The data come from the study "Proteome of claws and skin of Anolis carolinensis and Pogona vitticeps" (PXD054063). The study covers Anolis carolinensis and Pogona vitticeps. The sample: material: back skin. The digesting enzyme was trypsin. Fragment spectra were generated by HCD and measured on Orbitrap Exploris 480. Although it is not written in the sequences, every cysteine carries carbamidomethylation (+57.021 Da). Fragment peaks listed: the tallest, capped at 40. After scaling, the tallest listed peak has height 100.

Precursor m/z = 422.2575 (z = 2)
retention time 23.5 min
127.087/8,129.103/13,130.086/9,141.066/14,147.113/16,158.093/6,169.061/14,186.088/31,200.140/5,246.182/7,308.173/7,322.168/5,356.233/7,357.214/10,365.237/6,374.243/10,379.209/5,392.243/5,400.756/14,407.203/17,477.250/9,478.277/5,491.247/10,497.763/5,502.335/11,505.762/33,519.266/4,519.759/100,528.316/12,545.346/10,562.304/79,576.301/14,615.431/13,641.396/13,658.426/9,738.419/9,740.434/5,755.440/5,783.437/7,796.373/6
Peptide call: ANLK(carb)QVK, strong
Theoretical neutral mass: 842.4974 Da
Precursor mass error: +3.6 ppm
Measured neutral mass: 842.500 Da
Peak labels: 129.103 = y1-H2O+, 130.086 = y1-NH3+, 147.113 = y1+, 158.093 = a2+, 169.061 = b2-NH3+, 186.088 = b2+, 246.182 = y2+, 356.233 = y3-H2O+, 357.214 = y3-NH3+, 374.243 = y3+, 528.316 = y4-NH3+, 545.346 = y4+, 641.396 = y5-NH3+, 658.426 = y5+, 755.440 = y6-NH3+